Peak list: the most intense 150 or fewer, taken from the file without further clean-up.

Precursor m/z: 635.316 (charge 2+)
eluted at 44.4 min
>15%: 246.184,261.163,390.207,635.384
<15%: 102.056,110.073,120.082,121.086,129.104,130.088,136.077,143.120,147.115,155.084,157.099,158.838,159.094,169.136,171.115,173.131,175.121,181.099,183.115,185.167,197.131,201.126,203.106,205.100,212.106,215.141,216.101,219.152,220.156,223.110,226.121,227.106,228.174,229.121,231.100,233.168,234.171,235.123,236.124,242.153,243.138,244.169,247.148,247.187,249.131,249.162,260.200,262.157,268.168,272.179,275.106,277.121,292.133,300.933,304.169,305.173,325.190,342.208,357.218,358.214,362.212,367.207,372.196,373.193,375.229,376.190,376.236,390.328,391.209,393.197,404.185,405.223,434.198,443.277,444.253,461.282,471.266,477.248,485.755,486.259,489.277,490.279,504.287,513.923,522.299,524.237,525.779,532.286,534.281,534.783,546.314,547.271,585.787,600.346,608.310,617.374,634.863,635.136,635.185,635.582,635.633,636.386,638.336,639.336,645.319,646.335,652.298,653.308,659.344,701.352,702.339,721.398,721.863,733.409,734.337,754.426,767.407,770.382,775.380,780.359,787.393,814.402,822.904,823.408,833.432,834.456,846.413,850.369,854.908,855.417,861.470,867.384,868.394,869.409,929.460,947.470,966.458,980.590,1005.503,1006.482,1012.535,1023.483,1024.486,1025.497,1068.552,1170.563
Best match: VFGVSQQMMSR, 90%
Modified residues: none | Molecular formula: C53H88N16O16S2 | Share of listed intensity explained: 10% | Precursor neutral mass: 1268.617 Da | Order not fixed by the main ion series: none
Assigned peaks: 120.082 imm(F), 121.086 imm(F) M+1, 175.121 y1, 219.152 a2, 220.156 a2 M+1, 247.148 b2, 262.157 y2, 304.169 b3, 305.173 b3 M+1, 393.197 y3, 434.198 y7^2, 524.237 y4, 585.787 y10^2, 652.298 y5, 780.359 y6, 850.369 y7-17, 867.384 y7, 868.394 y7 M+1, 966.458 y8, 1023.483 y9, 1024.486 y9 M+1, 1025.497 y9 M+2, 1170.563 y10

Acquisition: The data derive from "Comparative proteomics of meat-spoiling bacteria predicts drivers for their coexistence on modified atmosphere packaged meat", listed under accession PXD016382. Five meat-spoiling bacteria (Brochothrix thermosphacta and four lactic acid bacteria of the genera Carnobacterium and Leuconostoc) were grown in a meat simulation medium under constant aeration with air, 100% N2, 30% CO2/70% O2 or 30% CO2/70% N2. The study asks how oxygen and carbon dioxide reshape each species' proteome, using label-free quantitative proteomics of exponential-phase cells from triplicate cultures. Recorded for this sample: material: bacterial cells; medium: meat simulation medium; time: exponential growth phase. Digestion: trypsin. How were the spectra acquired? On Q Exactive HF-X, using HCD.